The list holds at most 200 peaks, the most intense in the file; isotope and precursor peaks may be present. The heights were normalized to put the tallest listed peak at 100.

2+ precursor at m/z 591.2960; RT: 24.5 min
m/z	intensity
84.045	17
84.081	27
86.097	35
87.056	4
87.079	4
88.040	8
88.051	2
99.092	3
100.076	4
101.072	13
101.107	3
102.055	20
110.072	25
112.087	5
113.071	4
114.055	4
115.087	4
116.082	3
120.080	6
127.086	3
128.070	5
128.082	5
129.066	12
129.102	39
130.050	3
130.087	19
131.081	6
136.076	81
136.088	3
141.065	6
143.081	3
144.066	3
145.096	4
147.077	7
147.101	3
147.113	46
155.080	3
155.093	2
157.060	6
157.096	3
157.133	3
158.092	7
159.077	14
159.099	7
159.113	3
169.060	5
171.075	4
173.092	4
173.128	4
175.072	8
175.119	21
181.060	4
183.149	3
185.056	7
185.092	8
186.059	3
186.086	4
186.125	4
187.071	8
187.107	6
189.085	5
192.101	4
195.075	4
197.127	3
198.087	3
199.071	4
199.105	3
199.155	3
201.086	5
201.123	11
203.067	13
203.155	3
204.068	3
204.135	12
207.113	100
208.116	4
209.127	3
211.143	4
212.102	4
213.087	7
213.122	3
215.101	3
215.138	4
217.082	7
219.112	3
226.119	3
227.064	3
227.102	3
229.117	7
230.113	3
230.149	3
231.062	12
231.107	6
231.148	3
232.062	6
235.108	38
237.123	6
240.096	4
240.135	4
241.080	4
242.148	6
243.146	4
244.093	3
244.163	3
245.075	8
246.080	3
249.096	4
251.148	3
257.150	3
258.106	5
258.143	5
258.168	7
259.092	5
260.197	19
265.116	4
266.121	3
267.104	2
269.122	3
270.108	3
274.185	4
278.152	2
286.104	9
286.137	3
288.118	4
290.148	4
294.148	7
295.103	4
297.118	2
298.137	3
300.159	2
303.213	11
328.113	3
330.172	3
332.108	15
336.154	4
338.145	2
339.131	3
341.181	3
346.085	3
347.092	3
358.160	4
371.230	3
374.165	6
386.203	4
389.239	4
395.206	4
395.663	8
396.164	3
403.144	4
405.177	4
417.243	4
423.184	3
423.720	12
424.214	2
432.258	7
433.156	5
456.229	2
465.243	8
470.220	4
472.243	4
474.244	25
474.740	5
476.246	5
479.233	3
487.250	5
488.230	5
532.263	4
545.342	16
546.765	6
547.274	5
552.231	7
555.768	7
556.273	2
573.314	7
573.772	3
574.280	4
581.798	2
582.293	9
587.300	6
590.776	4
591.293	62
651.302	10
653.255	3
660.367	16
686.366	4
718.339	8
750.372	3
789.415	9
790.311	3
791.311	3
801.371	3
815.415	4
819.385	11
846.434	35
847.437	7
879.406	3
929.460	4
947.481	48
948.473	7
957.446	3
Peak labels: 147.113: y1, 303.213: y2, 432.258: y3, 545.342: y4, 660.367: y5, 789.415: y6, 395.206: y6^2, 846.434: y7, 423.720: y7^2, 947.481: y8, 474.244: y8^2, 235.108: b2, 336.154: b3, 129.102: y1-H2O, 130.087: y1-NH3, 386.203: y6-H2O^2, 465.243: y8-H2O^2, 546.765: y9-H2O^2, 207.113: a2, 582.293: precursor-H2O^2, 591.293: precursor^2, 131.081: int(TG-CO), 141.065: int(TG-H2O), 159.077: int(TG), 169.060: int(GE-H2O), 187.071: int(GE), 201.123: int(DI-CO), 217.082: int(ED-CO), 227.064: int(ED-H2O), 229.117: int(DI), 237.123: int(YT-CO), 245.075: int(ED), 265.116: int(YT), 270.108: int(TGE-H2O), 288.118: int(TGE), 358.160: int(EDI), 403.144: int(TGED), 84.045: immonium E-H2O, 84.081: immonium K-NH3, 86.097: immonium L/I, 88.040: immonium D, 101.107: immonium K, 102.055: immonium E, 112.087: immonium R-NH3, 136.076: immonium Y, 208.116: a2+i, 246.080: int(ED)+i, 847.437: y7+i
Proposed peptide: AYTGEDIERK (99%)
Monoisotopic mass: 1180.5724 Da; Mass error: +4.3 ppm; Share of listed intensity explained: 53%; Bond coverage: 8 of 9; Measured neutral mass: 1180.577 Da; Order not fixed by the main ion series: A1-Y2

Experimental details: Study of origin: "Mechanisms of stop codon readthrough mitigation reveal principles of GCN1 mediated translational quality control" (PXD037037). Species in the dataset: Caenorhabditis elegans and Homo sapiens. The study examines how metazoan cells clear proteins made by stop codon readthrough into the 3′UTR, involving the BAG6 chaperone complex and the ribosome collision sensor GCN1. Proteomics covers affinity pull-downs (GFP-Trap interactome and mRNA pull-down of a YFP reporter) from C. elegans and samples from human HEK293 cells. The protease used was trypsin. The peptide ions were fragmented by HCD; the mass spectrometer was Q Exactive HF.